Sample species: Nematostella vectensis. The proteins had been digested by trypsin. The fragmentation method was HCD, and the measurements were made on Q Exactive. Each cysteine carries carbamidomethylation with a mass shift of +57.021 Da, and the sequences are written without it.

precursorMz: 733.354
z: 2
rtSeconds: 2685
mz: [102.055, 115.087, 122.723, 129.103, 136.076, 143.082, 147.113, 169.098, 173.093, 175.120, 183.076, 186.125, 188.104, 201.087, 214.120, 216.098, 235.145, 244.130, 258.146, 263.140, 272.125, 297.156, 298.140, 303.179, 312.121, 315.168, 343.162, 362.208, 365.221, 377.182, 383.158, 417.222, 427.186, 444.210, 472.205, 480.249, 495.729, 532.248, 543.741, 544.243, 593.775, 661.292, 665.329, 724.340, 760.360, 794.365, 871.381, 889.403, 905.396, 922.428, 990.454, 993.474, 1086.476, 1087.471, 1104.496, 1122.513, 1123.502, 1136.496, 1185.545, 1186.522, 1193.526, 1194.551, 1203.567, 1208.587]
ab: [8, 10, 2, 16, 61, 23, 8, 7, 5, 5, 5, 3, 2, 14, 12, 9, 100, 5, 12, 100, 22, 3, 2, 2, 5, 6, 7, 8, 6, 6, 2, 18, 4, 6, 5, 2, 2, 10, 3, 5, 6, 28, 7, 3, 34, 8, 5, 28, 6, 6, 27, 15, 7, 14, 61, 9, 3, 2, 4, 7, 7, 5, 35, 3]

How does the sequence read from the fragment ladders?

At charge 2+, a precursor m/z of 733.354 gives a neutral mass of 1464.693 Da.

We read the y series from the C-terminus, starting from water plus a proton (19.018):
y1 175.120: +156.102 = R
y2 303.179: +128.059 = Q
y3 417.222: +114.043 = N
y4 532.248: +115.026 = D
y5 661.292: +129.044 = E
y6 760.360: +99.068 = V
y7 889.403: +129.043 = E
y8 990.454: +101.051 = T
y9 1104.496: +114.042 = N
y10 1203.567: +99.071 = V
Intact peptide (MH+) less the final y ion: 262.13 = perhaps V + Y (order unknown)

b series, read from the N-terminus, starting from a proton (1.007):
b2 263.140: +262.133 = perhaps V + Y (order unknown)
b3 362.208: +99.068 = V

Together the steps give [262.133 Da]VNTEVEDNQR, with each open stretch written as its mass.

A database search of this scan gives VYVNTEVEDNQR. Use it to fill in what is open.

Gap 262.133 -> VY (262.132)
Its calculated mass is 1464.684 Da, and the precursor gives 1464.693.

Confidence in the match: high
Peak annotations: 102.055 imm(E); 136.076 imm(Y); 175.120 y1; 186.125 internal VN-CO; 188.104 internal NT-CO; 214.120 internal VN; 216.098 internal NT; 235.145 a2; 263.140 b2; 297.156 internal VNT-H2O; 303.179 y2; 315.168 internal VNT; 362.208 b3; 377.182 internal YVN; 417.222 y3; 444.210 internal VNTE; 495.729 y8 2+; 532.248 y4; 543.741 y9-H2O 2+; 544.243 y9-NH3 2+; 593.775 y10-NH3 2+; 661.292 y5; 724.340 p-H2O 2+; 760.360 y6; 889.403 y7; 990.454 y8; 1086.476 y9-H2O; 1087.471 y9-NH3; 1104.496 y9; 1185.545 y10-H2O; 1203.567 y10